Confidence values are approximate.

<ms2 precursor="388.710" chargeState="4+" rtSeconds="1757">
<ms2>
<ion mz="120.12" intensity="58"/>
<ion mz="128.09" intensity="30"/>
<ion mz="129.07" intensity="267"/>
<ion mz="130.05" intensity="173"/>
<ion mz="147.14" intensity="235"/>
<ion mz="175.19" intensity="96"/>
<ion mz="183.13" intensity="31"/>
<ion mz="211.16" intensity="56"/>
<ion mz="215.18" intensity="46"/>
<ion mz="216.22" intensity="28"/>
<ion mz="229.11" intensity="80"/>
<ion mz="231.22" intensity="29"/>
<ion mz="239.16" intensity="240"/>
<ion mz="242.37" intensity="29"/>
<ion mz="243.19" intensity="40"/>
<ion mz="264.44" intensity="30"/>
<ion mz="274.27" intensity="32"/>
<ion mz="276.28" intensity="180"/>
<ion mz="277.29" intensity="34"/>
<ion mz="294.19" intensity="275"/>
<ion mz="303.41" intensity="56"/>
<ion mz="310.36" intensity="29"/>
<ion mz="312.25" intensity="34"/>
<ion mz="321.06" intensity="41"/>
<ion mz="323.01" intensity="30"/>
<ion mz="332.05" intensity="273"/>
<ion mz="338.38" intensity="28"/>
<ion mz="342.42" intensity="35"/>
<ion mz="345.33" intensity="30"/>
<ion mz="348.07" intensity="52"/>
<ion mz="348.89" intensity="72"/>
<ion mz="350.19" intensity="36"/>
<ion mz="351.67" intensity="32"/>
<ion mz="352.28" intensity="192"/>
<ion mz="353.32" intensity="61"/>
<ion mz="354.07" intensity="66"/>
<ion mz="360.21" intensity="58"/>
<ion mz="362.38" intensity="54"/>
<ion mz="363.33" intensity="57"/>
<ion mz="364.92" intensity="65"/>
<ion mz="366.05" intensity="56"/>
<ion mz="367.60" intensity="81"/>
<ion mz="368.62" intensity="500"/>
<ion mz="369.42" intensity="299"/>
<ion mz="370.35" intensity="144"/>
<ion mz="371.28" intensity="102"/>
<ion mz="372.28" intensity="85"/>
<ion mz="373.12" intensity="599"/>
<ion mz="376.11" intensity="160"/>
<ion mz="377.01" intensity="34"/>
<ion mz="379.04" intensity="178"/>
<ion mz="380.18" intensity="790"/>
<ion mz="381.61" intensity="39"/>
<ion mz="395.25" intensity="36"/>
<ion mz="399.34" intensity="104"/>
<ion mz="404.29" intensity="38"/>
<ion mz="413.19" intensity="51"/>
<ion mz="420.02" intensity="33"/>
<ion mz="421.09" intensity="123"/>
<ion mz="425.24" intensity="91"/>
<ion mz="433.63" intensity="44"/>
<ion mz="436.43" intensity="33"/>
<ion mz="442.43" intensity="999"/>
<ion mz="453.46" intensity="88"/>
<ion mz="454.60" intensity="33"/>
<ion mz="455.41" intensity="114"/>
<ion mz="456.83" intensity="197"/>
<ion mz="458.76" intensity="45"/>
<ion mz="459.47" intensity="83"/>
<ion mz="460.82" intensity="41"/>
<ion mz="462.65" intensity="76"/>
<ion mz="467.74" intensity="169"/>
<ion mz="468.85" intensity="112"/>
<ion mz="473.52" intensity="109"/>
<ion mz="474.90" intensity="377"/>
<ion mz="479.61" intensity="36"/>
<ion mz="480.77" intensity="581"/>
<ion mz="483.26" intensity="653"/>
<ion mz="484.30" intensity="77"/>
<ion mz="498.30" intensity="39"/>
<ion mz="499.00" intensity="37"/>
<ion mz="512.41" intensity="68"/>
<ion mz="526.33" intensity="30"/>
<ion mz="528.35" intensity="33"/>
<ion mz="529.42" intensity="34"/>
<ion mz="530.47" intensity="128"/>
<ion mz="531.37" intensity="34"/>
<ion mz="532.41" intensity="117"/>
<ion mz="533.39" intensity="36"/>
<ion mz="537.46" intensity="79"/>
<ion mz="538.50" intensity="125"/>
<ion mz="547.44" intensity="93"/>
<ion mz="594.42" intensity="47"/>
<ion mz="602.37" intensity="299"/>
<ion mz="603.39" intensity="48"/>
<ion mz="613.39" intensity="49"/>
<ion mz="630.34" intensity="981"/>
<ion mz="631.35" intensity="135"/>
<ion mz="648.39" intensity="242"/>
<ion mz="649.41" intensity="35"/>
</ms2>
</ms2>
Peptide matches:
1. [+42.0106]-SILEYNGAAIIAM[+15.9949]K (weak, 60%)
2. another sequence or form (weak, 40%)
Observed mass: 1550.811 Da
Peaks accounted for:
y(1)	147.14
b(2)	243.19
y(2)	294.19
y(7)²⁺	367.60
b(5)	648.39
b(5) isotope	649.41

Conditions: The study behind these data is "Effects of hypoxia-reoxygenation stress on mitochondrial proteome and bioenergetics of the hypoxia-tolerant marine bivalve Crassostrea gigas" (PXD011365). Species of origin: Magallana gigas. Recorded for this sample: material: gill mitochondria. The proteins underwent trypsin digestion. Fragmentation | CID. MS2 resolution: low (0.5 m/z tolerance).